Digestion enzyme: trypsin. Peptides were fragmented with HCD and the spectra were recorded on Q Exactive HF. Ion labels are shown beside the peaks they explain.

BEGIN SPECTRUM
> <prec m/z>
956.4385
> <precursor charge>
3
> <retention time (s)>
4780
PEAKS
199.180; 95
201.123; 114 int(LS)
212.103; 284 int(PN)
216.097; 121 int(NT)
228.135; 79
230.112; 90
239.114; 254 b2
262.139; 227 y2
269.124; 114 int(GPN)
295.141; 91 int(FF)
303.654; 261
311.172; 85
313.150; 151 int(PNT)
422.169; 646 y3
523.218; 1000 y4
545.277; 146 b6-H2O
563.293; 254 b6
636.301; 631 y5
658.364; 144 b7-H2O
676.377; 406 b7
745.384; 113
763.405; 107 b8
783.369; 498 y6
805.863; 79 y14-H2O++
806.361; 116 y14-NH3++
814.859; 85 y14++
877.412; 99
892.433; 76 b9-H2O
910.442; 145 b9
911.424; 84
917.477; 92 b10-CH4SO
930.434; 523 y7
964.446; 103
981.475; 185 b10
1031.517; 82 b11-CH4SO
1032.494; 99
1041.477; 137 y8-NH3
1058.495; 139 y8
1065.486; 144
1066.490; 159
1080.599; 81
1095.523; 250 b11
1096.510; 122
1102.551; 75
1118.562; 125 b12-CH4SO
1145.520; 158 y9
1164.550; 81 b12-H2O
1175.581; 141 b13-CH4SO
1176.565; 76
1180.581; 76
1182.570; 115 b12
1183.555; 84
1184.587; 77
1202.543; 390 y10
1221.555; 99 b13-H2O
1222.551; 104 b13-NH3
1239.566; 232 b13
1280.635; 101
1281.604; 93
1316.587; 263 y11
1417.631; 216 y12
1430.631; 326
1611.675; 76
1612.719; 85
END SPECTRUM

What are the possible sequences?
HTGPGLLSM[Oxidation]ANSGPNTNGSQFFLTC[Carbamidomethyl]DK 99%

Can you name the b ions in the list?
b2, b6, b7, b8, b9, b10, b11, b12 and b13.

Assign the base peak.
The peak at m/z 523.218 comes from y4, that is, the last 4 residues (TCDK), charge 1+.